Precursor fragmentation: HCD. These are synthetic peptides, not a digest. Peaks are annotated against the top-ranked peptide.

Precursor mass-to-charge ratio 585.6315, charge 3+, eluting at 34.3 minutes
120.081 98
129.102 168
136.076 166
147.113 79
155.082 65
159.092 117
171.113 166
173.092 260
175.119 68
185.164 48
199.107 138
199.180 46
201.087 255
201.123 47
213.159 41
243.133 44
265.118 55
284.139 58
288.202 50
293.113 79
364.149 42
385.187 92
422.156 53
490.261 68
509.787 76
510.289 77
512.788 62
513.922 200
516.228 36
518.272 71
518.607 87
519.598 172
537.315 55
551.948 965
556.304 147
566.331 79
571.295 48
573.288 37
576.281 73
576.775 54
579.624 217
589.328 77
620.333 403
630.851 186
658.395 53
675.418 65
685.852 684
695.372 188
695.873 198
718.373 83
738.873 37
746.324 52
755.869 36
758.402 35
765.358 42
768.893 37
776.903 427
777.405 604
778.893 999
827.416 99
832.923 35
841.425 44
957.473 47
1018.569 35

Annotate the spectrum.
Imm-F 120.081
Imm-W 159.092
a2+ 171.113
y1+ 175.119
b2+ 199.107
b3+ 385.187
y9++ 512.788
b4+ 516.228
y13+++ 519.598
y5+ 537.315
y14+++ 551.948
y10++ 556.304
precursor-H2O+++ 579.624
y11++ 620.333
y12++ 685.852
y13++ 778.893
y14++ 827.416

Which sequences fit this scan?
  TPWMQSPRFSPPPAR (confidence 0.99)